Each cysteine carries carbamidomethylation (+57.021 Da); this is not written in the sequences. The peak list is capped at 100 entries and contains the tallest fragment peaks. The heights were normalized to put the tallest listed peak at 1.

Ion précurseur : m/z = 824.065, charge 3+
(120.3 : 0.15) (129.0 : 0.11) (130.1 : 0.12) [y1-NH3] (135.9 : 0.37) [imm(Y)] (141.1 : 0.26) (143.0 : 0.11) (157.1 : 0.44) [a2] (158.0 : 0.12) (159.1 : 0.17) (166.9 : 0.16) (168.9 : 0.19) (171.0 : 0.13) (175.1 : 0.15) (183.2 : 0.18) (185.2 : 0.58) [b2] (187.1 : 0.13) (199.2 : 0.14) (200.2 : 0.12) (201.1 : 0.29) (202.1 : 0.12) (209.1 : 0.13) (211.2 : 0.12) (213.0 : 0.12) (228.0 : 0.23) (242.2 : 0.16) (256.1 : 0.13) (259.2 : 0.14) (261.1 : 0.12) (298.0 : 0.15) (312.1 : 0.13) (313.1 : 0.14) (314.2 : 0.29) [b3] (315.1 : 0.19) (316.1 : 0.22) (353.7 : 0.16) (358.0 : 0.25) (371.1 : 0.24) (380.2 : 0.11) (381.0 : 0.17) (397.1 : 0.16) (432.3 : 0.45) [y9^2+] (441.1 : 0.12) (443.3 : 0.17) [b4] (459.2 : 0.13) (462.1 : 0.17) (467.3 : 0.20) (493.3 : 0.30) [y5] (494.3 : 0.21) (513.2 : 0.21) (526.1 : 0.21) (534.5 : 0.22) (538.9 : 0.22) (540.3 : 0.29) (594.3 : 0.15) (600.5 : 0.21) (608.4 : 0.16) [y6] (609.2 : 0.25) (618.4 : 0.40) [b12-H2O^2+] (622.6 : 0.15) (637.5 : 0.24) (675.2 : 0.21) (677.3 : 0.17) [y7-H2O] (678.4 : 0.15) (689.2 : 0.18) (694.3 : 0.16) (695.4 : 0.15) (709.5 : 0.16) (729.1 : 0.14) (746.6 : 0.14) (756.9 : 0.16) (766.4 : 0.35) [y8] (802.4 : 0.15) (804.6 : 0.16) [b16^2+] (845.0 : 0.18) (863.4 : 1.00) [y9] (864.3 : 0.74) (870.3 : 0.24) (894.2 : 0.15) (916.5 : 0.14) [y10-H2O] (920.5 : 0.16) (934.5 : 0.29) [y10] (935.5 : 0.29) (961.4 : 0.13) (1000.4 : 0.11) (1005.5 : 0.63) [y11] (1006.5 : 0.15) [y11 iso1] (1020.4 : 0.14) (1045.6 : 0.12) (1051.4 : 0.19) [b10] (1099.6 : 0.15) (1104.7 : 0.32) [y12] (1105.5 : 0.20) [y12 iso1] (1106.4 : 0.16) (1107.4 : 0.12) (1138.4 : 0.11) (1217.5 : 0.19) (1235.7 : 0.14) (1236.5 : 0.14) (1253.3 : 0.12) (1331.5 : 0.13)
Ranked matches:
1. ALEEGGAMEYTTIVAAPASDAAGFK: confident
Calculated monoisotopic mass: 2469.1734 Da
Share of listed intensity explained: 34%
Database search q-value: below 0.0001
From protein: ATP synthase subunit alpha (atpA, A0R202)
Location: 222-246
Protein's organism: Mycolicibacterium smegmatis
Residues whose order the peaks leave open: A1-L2, G5-Y10, T11-I13, A18-S19, A21-K25

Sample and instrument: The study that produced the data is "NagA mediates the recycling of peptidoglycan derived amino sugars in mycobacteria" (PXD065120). Material from Mycolicibacterium smegmatis was analysed. Sample conditions: material: whole cells; medium: Middlebrook 7H9; time: mid-exponential phase (OD600 0.8); genotype: wild type. Cleaved with trypsin. For these measurements the instrument was Orbitrap Fusion. Fragments were measured at unit resolution, so match them within 0.5 m/z.